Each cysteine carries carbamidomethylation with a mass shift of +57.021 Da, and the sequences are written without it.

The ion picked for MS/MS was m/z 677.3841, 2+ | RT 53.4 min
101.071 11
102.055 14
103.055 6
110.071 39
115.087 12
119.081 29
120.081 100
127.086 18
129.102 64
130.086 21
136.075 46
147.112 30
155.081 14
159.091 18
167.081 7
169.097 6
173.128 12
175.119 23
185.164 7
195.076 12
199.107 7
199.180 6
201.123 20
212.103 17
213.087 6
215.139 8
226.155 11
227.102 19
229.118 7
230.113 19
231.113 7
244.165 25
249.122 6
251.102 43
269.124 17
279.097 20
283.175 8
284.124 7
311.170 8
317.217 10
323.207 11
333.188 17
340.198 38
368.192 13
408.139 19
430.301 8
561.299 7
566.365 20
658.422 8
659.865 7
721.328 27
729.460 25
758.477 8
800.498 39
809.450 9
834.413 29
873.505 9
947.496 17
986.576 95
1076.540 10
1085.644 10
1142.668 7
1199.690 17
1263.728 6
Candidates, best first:
1. GPGGVWAAK(ac)LISR | 90%
Modifications: acetylation on K9; Calculated mass: 1352.7565 Da; Precursor mass error: -2.1 ppm; Backbone bonds with an ion: 8 of 12; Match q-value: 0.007; From protein: Serum amyloid A-4 protein (SAA4, P35542); Species: Homo sapiens; Observed mass: 1352.754 Da; Residues whose order the peaks leave open: G1-P2, K9-S12
Assigned peaks: 175.119 (y1+) | 658.422 (y5+) | 729.460 (y6+) | 800.498 (y7+) | 986.576 (y8+) | 1085.644 (y9+) | 1142.668 (y10+) | 1199.690 (y11+) | 155.081 (b2+) | 212.103 (b3+) | 269.124 (b4+) | 368.192 (b5+) | 127.086 (a2+) | 340.198 (a5+) | 311.170 (internal-PGGV) | 159.091 (imm W)

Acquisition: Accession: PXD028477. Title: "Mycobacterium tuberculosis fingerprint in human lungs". The study's record names Homo sapiens and Mycobacterium tuberculosis H37Rv. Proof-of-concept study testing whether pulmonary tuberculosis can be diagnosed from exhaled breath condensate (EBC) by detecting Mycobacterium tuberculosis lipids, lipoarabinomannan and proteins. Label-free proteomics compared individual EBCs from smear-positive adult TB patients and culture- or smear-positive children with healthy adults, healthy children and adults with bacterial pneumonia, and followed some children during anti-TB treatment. The sample: material: exhaled breath condensate; extract: total protein, trypsin digest. Enzyme: trypsin. Source instrument: Q Exactive HF-X.